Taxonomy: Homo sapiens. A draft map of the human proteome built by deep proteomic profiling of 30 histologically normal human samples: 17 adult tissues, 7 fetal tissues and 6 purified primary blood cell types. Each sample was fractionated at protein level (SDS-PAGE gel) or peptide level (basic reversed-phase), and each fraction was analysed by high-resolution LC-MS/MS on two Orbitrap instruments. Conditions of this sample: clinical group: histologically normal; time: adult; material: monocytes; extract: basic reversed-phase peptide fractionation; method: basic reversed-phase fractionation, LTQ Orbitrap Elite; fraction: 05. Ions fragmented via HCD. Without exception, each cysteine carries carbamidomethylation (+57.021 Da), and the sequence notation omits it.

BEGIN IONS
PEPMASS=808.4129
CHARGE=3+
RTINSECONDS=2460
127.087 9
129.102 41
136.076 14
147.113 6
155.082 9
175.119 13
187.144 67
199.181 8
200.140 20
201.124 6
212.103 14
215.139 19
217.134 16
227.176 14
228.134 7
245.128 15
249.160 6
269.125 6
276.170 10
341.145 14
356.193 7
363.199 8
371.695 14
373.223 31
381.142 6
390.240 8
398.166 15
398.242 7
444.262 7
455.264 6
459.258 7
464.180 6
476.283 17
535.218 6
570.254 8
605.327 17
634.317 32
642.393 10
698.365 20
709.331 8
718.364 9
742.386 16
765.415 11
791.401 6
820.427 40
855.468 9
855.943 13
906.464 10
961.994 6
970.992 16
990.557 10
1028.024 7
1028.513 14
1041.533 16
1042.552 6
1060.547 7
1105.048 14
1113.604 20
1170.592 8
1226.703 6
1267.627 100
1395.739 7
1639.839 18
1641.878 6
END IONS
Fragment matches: internal-GP-CO 127.087; internal-GP 155.082; y1+ 175.119; a2+ 187.144; internal-LS 201.124; internal-PN 212.103; b2+ 215.139; internal-PF-CO 217.134; internal-PF 245.128; internal-GPN 269.125; y2+ 276.170; internal-PNE 341.145; y3+ 363.199; y6++ 371.695; internal-PFK 373.223; internal-GPNE 398.166; internal-APFK 444.262; y4-NH3+ 459.258; y4+ 476.283; y5+ 605.327; y11++ 634.317; y12++ 698.365; y6+ 742.386; y14++ 820.427; y7+ 855.468; y15++ 855.943; y16++ 906.464; y17-H2O++ 961.994; y17++ 970.992; b10+ 1028.513; y9+ 1041.533; y20++ 1105.048; y11+ 1267.627; y12+ 1395.739; y14+ 1639.839
Possible sequences:
1) TLGPNETAPFKPEGELHELSTR 0.99
Mods: none | Mass error: +1.7 ppm | Neutral mass: 2422.217 Da